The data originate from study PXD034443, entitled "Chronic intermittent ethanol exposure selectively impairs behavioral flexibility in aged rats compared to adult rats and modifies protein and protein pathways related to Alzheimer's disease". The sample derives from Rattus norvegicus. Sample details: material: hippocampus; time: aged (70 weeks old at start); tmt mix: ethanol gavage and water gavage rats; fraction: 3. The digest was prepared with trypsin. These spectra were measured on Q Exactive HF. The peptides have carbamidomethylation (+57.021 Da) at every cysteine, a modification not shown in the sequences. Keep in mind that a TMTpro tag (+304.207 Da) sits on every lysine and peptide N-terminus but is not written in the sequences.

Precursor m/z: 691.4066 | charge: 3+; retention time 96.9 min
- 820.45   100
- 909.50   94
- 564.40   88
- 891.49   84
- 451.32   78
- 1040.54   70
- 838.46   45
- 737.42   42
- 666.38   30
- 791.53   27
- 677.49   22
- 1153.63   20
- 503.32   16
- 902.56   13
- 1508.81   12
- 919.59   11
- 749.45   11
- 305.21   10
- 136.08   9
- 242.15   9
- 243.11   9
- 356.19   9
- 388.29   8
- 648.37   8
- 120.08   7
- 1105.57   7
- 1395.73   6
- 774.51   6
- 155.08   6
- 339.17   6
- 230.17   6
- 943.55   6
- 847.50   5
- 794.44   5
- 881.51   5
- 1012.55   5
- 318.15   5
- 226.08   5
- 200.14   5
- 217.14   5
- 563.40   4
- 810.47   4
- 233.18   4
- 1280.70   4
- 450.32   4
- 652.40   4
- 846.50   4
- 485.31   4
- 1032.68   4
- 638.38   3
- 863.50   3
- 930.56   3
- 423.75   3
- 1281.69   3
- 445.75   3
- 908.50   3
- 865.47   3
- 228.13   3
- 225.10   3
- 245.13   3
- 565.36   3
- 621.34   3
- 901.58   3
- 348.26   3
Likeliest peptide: PTYATAMLQNLLK
Probability correct: 99%
Modifications: only the fixed ones; Formula: C82[13C]14H160N18[15N]4O25S; Monoisotopic mass: 2071.1997 Da; Precursor error: -0.8 ppm; Share of listed intensity explained: 87%; Bond coverage: 11 of 12; Residues whose order the peaks leave open: P1-T2
Marked peaks: y1 (451.32); y2 (564.40); y3 (677.49); y4 (791.53); y5 (919.59); y6 (1032.68); b2 (503.32); b3 (666.38); b4 (737.42); b5 (838.46); b6 (909.50); b7 (1040.54); b8 (1153.63); b9 (1281.69); b10 (1395.73); b11 (1508.81); y4-NH3 (774.51); y5-NH3 (902.56); b2-H2O (485.31); b3-H2O (648.37); b5-H2O (820.45); b6-H2O (891.49); a3 (638.38); a5 (810.47); a6 (881.51); a7 (1012.55); internal NL-CO (200.14); internal ML-CO (217.14); internal NL (228.13); internal LQ (242.15); internal QN (243.11); internal ML (245.13); internal LQN (356.19); Y immonium (136.08); intact tag (305.21)